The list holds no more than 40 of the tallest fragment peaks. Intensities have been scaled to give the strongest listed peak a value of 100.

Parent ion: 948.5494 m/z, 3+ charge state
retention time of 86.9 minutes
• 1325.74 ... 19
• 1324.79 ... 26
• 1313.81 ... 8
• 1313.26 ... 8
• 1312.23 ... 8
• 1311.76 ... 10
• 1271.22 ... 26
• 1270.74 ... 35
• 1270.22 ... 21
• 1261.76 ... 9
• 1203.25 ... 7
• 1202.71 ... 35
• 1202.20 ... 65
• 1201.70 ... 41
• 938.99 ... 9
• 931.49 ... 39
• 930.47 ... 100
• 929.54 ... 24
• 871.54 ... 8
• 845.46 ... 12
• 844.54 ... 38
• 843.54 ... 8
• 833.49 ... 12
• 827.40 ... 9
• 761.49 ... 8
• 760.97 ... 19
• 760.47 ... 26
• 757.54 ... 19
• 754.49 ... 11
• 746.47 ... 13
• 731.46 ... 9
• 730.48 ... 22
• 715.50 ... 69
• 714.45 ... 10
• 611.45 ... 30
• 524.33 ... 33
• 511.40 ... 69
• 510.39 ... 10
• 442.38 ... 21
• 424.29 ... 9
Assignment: (+304.21)-HPIK(+304.21)HQGLPQEVLNENLLR
Posterior probability: 0.60
Competing matches: something else 0.40
Measured neutral mass: 2842.626 Da
Assignments: a_2 (511.40), y_18++ (1201.70), b_5++ (611.45), y_11 (1324.79), b_8++ (760.47), b_17-NH3++ or b_17-H2O++ (1270.22), b_1 (442.38), y_11 M+1 (1325.74), y_7 (871.54)

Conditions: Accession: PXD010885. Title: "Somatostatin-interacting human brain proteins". Organism: Homo sapiens. The protein sample was treated with trypsin for digestion. Precursors were fragmented using CID; instrument: Orbitrap Fusion ETD. Expect fragment mass errors of up to 0.5 m/z.